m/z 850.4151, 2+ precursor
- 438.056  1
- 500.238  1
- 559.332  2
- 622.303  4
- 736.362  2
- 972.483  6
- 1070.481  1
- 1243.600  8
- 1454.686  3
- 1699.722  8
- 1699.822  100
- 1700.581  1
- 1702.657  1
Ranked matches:
* IDLDGVDSPNDDLRR - 0.90
PTMs: none
Molecular formula: C69H114N22O28
Explained intensity: 91%
From protein: dTDP-glucose 4,6-dehydratase (CCNA_01439, A0A0H3C7C2)
Residues: 295-309
Species: Caulobacter vibrioides
Cleavage: one end was not made by the enzyme
What each peak is:
- 438.056  1 (?)
- 500.238  1 (?)
- 559.332  2 (y4)
- 622.303  4 (y11^2)
- 736.362  2 (y13^2)
- 972.483  6 (y8)
- 1070.481  1 (y9-NH3)
- 1243.600  8 (y11)
- 1454.686  3 (y13-NH3)
- 1699.722  8 (?)
- 1699.822  100 (parent)
- 1700.581  1 (?)
- 1702.657  1 (?)

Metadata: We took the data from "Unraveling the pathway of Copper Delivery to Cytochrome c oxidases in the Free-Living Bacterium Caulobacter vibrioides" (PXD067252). Taxonomy: Caulobacter vibrioides NA1000. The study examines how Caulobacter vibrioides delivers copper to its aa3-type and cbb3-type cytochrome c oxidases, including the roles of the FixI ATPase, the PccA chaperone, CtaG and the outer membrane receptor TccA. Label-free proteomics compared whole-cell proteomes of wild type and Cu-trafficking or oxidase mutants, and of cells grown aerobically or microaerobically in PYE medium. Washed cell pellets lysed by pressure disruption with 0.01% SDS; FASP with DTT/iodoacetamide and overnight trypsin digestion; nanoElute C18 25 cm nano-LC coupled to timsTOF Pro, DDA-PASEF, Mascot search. Sample details: strain: NA1000; material: whole cells. The digestion used trypsin. Mass spectrometer: timsTOF Pro.